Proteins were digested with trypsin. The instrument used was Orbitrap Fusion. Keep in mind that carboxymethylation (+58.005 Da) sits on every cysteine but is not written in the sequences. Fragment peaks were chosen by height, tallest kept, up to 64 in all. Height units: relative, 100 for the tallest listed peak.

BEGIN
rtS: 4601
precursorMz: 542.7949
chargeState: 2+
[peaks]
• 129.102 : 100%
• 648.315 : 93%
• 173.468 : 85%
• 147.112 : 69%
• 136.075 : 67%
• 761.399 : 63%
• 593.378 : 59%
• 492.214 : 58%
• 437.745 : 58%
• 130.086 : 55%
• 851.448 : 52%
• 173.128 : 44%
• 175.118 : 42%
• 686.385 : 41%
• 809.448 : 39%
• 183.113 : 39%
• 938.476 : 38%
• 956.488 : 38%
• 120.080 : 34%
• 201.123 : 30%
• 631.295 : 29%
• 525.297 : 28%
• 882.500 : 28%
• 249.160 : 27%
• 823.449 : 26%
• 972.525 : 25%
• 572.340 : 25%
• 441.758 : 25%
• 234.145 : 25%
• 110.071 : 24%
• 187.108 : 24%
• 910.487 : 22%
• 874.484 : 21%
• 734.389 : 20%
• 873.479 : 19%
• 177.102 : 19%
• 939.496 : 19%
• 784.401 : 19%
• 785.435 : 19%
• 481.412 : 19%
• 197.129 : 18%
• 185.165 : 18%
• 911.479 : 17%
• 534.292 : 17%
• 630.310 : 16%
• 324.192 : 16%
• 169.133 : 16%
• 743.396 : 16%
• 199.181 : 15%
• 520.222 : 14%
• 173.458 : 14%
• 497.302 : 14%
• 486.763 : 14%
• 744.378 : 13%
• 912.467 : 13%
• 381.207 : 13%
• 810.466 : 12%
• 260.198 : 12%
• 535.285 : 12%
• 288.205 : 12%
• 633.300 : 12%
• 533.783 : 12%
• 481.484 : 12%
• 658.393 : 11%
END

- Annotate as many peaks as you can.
  147.112 y1, 234.145 y2, 492.214 y4, 648.315 y5, 761.399 y6, 381.207 y6 2+, 874.484 y7, 437.745 y7 2+, 324.192 b3, 593.378 b5, 851.448 b7, 938.476 b8, 129.102 y1-H2O, 130.086 y1-NH3, 630.310 y5-H2O, 743.396 y6-H2O, 744.378 y6-NH3, 183.113 a2, 823.449 a7, 910.487 a8

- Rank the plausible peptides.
  [-17.0265]-QVLIRPCSK
Confidence: 99%

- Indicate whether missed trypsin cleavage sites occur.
  There are none.

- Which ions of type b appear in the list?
  b3, b5, b7 and b8.

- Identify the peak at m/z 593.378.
  Peak m/z 593.378 -> b5: the first 5 residues (QVLIR), charge 1+.